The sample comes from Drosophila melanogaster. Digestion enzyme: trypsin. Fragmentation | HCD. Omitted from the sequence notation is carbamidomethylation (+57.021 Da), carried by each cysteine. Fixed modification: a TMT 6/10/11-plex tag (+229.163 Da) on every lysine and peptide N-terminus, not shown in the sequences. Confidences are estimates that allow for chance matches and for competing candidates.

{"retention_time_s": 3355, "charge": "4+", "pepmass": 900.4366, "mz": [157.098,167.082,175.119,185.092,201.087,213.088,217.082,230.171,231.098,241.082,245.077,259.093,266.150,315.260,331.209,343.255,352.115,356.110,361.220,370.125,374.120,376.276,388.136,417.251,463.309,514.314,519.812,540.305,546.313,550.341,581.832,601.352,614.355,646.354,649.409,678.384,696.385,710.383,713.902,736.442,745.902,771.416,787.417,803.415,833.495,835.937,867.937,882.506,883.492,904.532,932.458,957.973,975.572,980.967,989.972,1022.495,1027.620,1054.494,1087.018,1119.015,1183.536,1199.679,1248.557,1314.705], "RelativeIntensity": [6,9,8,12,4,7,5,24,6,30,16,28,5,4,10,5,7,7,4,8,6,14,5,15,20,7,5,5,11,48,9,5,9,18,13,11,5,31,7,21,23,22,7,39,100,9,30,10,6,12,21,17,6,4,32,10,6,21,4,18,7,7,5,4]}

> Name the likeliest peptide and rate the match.
IKM[+15.9949]EDAEQADEEDEEEEEAAPSVSSK (confidence 90%)

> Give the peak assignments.
internal PS-CO	157.098
internal PS-H2O	167.082
internal PS	185.092
internal AE	201.087
internal ED-CO	217.082
intact tag	230.171
internal EE-CO	231.098
internal EE-H2O	241.082
internal ED	245.077
internal EE	259.093
a1	315.260
b1	343.255
internal DEE-H2O	356.110
internal EEE-H2O	370.125
internal DEE	374.120
y1	376.276
internal EEE	388.136
y6++	417.251
y2	463.309
b5++	546.313
y3	550.341
b6++	581.832
b7++	646.354
y4	649.409
b8++	710.383
y5	736.442
b9++	745.902
b10++	803.415
y6	833.495
b11++	867.937
y7	904.532
b12++	932.458
y8	975.572
b13-H2O++	980.967
b13++	989.972
b5-CH4SO	1027.620
b14++	1054.494
b15++	1119.015
b16++	1183.536